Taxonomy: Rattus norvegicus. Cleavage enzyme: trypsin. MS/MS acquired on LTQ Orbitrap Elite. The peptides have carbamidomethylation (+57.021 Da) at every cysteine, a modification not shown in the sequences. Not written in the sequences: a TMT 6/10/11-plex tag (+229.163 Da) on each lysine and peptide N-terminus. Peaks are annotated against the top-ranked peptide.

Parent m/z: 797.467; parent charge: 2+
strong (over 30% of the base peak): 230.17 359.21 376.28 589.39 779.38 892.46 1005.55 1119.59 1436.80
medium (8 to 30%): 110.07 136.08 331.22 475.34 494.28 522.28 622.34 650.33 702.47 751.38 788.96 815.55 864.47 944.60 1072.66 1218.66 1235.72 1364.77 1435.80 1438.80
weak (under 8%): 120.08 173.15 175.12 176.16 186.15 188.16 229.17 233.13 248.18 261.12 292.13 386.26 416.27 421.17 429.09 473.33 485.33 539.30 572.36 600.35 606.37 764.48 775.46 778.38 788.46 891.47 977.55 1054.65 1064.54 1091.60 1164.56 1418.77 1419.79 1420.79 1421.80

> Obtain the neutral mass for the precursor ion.
Subtract 1.00728 from the m/z and multiply the result by 2: 1592.919 Da.

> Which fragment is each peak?
376.28,y1 +K
475.34,y2 +V
589.39,y3 +N
702.47,y4 +L
815.55,y5 +L
944.60,y6 +E
1072.66,y7 +Q
1235.72,y8 +Y
359.21,b1 +E
522.28,b2 +Y
650.33,b3 +Q
779.38,b4 +E
892.46,b5 +L
1005.55,b6 +L
1119.59,b7 +N
1218.66,b8 +V
572.36,y3-17
1054.65,y7-18
331.22,a1
494.28,a2
622.34,a3
751.38,a4
864.47,a5
977.55,a6
1091.60,a7
788.46,precursor-18^2
788.96,precursor-17^2
292.13,int(YQ)
421.17,int(YQE)
136.08,Imm-Y
230.17,tag ion

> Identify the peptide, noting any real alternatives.
EYQELLNVK
Match probability: 99%

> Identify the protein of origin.
Peripherin (Prph, P21807), residues 375 to 383 (not unique: other genes encoding it, 1).

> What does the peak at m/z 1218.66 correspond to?
The ion b8 gives the peak at m/z 1218.66; it corresponds to the first 8 residues (EYQELLNV), charge 1+.